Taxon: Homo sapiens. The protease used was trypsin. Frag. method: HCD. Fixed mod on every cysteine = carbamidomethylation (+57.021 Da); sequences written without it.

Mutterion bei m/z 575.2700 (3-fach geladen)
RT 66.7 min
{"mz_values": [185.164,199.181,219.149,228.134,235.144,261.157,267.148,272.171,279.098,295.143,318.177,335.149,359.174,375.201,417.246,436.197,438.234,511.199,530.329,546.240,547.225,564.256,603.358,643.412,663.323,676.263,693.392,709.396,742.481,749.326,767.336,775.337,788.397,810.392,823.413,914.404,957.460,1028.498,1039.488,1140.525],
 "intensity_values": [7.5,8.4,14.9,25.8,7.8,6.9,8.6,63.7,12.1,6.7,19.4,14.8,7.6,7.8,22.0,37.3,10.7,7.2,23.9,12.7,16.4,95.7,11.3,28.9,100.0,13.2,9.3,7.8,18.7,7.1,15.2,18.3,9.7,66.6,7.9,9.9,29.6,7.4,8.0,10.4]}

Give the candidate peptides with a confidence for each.
- [+42.0106]-GKMSSYAFFVQTCR [high, 99%]

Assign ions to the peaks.
663.32  y5
564.26  y4
810.39  y6
436.20  y3
957.46  y7
228.13  b2
775.34  b13^2
547.23  y4-17
767.34  b7
335.15  y2
546.24  y4-18
914.40  b8
267.15  int. FF-28
375.20  int. FVQ
359.17  b3
1028.50  y8
749.33  b7-18
295.14  int. FF

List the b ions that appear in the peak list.
b2, b3, b7, b8 and b13.

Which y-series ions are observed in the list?
y2, y3, y4, y5, y6, y7 and y8.

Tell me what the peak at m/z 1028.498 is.
The ion y8 gives the peak at m/z 1028.498; it corresponds to the last 8 residues (AFFVQTCR), charge 1+.